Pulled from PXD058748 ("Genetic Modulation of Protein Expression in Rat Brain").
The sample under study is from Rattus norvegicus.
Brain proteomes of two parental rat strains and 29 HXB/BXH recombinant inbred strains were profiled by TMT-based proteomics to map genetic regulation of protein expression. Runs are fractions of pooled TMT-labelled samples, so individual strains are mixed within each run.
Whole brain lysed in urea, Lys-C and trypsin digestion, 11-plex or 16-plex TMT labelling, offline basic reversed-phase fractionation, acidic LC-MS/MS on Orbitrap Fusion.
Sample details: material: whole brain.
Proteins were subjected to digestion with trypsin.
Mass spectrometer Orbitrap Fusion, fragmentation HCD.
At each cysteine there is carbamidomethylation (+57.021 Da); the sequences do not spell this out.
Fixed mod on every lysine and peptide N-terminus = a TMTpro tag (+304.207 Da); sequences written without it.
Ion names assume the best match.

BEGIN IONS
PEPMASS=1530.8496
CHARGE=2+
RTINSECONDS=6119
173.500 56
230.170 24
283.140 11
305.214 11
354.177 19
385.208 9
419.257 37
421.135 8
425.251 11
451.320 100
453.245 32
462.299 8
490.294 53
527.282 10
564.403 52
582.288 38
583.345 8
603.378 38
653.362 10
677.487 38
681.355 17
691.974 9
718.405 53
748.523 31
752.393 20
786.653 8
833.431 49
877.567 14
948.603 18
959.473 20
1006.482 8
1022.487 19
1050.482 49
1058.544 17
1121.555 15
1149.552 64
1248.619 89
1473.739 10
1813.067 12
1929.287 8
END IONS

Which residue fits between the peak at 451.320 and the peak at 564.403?
They sit 113.083 apart, and that matches leucine or isoleucine (L/I) (residue mass 113.084).

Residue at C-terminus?
K (lysine).

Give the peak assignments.
- 451.320: y1 +K
- 564.403: y2 +I
- 677.487: y3 +L
- 748.523: y4 +A
- 877.567: y5 +E
- 948.603: y6 +A
- 1813.067: y16
- 419.257: b1 +N
- 490.294: b2 +A
- 603.378: b3 +I
- 718.405: b4 +D
- 833.431: b5 +D
- 1050.482: b7 +GC
- 1149.552: b8 +V
- 1248.619: b9 +V
- 1473.739: b12 +PGA
- 462.299: a2
- 1022.487: a7
- 1121.555: a8
- 283.140: internal PGAG
- 354.177: internal PGAGA
- 385.208: internal ALAE
- 453.245: internal PGAGAV
- 305.214: cleaved tag

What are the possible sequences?
NAIDDGCVVPGAGAVEVALAEALIK, probability 0.99

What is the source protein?
T-complex protein 1 subunit zeta (Cct6a, F7ELS2), residues 432 to 456.

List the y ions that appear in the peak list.
y1, y2, y3, y4, y5, y6 and y16.

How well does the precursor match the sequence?
The computed m/z is 1530.8484; the error is therefore +0.8 ppm.

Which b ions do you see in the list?
b1, b2, b3, b4, b5, b7, b8, b9 and b12.